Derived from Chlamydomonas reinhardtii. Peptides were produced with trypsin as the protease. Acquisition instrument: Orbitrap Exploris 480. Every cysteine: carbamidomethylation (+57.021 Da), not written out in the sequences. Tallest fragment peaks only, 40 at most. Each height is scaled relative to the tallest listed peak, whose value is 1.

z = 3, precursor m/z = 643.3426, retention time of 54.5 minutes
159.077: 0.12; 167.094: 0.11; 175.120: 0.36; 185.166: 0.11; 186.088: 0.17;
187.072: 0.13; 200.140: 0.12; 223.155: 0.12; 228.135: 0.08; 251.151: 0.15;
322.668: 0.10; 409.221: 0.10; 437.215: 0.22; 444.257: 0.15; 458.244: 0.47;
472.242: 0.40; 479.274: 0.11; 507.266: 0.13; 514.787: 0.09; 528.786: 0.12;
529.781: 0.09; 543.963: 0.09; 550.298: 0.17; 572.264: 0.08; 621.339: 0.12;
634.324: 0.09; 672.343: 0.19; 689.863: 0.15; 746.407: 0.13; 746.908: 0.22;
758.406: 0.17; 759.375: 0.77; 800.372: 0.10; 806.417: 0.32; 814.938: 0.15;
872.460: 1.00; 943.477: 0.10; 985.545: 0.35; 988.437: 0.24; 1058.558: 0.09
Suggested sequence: DALHLAQGHIISNNPTAR [firm, 99%]
Modifications: none
Chemical formula: C82H134N28O26
Mass error: +1.8 ppm
Intensity explained: 71%
Precursor neutral mass: 1927.006 Da
Residues the ladder does not order: D1-A2, Q7-G8, P15-A17
Ions assigned:
175.120: y1 +R
444.257: y4 +PTA
672.343: y6 +NN
759.375: y7 +S
872.460: y8 +I
985.545: y9 +I
689.863: y13(2+)
746.407: y14(2+) +L
814.938: y15(2+) +H
187.072: b2 +DA
437.215: b4 +LH
550.298: b5 +L
621.339: b6 +A
806.417: b8 +QG
943.477: b9 +H
472.242: b9(2+)
528.786: b10(2+) +I
159.077: a2
409.221: a4
186.088: QG internal
223.155: LH-CO internal
251.151: LH internal
746.908: y14(2+) M+1